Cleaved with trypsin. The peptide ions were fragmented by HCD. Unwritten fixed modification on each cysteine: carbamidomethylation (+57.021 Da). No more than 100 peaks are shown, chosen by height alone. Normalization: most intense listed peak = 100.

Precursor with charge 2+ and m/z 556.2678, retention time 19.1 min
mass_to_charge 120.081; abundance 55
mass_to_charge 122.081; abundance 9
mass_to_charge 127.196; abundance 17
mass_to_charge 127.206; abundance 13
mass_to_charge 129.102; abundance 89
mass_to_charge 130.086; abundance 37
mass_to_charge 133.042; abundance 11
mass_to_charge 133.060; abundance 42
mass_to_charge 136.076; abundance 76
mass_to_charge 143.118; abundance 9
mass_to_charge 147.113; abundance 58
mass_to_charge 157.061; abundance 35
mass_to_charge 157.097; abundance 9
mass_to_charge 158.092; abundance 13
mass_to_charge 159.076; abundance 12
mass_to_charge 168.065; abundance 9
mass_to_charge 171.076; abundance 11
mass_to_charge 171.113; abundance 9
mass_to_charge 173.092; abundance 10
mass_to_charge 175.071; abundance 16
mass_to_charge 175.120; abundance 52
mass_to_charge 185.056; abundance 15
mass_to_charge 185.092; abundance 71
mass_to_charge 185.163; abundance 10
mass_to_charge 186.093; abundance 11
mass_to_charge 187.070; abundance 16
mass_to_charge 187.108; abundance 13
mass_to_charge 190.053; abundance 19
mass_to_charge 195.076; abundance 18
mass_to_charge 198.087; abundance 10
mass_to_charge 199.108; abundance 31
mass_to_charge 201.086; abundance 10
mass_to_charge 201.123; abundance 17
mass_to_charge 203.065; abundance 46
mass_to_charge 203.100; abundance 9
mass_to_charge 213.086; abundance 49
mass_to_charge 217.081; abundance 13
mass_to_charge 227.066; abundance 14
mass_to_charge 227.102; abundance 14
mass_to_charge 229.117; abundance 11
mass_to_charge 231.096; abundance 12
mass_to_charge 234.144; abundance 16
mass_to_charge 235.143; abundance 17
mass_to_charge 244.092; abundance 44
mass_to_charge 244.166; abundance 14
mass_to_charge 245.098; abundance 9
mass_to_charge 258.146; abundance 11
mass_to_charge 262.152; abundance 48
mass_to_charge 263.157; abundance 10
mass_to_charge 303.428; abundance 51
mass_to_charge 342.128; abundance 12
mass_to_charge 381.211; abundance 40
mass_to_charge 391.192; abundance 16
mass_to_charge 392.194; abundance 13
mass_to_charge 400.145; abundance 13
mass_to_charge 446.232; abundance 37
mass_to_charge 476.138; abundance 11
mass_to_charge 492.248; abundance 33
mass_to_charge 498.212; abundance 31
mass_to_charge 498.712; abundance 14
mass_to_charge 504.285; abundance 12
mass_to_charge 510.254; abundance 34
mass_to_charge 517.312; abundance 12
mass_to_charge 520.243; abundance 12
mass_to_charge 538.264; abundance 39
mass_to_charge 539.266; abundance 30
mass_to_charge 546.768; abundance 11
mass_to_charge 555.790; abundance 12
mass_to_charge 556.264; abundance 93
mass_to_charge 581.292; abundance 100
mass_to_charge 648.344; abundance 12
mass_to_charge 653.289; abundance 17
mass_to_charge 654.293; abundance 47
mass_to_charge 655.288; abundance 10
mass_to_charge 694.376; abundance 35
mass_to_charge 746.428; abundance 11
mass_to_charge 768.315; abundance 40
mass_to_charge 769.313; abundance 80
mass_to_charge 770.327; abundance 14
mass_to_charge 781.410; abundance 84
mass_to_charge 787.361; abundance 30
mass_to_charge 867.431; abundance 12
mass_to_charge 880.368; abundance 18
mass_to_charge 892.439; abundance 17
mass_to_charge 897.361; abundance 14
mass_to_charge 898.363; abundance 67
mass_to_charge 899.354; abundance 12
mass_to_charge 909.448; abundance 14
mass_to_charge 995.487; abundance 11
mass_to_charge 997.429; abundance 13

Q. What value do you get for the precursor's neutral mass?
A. That works out to 1110.521 Da: (m/z − 1.00728) × 2.

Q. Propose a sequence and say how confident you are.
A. SDQSIAEFSK (99%)

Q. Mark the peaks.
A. 581.292 (y5) | 556.264 (p 2+) | 129.102 (y1-H2O) | 781.410 (y7) | 147.113 (y1) | 120.081 (imm F) | 203.065 (b2) | 381.211 (y3) | 446.232 (y8-H2O 2+) | 130.086 (y1-NH3) | 694.376 (y6) | 510.254 (y4) | 492.248 (y4-H2O) | 892.439 (y8-NH3) | 175.071 (a2) | 234.144 (y2) | 185.056 (b2-H2O) | 400.145 (b4-H2O)

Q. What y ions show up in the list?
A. y1, y2, y3, y4, y5, y6 and y7.